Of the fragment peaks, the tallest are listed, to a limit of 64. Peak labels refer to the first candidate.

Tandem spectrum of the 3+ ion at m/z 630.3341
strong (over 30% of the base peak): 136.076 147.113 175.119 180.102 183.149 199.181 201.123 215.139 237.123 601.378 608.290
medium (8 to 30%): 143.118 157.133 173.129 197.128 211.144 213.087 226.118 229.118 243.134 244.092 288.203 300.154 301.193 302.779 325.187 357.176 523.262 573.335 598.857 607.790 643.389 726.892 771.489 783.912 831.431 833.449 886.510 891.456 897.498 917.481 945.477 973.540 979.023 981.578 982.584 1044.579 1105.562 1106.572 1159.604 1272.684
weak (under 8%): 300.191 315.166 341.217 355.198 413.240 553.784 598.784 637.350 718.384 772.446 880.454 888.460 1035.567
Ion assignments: y1 +R (175.12), y6 (601.38), y6(2+) (301.19), y8 +GL (771.49), y9 +N[+0.9840] (886.51), y10 +S (973.54), y11 +A (1044.58), y12 +D (1159.60), y13 +L (1272.68), y17(2+) (888.46), b2-CH4SO (197.13)
Proposed sequence: LM[+15.9949]NEILDASN[+0.9840]GLGAAVKR
Probability: 98%
Monoisotopic mass: 1887.9724 Da
Precursor error: +4.3 ppm
Backbone bonds with an ion: 9 of 17
Residues whose order the peaks leave open: M2-I5, G11-L12, G13-K17

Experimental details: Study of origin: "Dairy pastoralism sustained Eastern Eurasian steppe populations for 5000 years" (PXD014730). Ancient dental calculus from individuals at archaeological sites in the Eastern Eurasian steppe was analysed by shotgun proteomics to detect dietary milk proteins. The aim was to date the onset of ruminant and horse dairying across about 5000 years. Recorded for this sample: organism: Homo sapiens (ancient); material: dental calculus; extract: demineralized, SP3 protein extraction. The digesting enzyme was trypsin. Recorded on Q Exactive.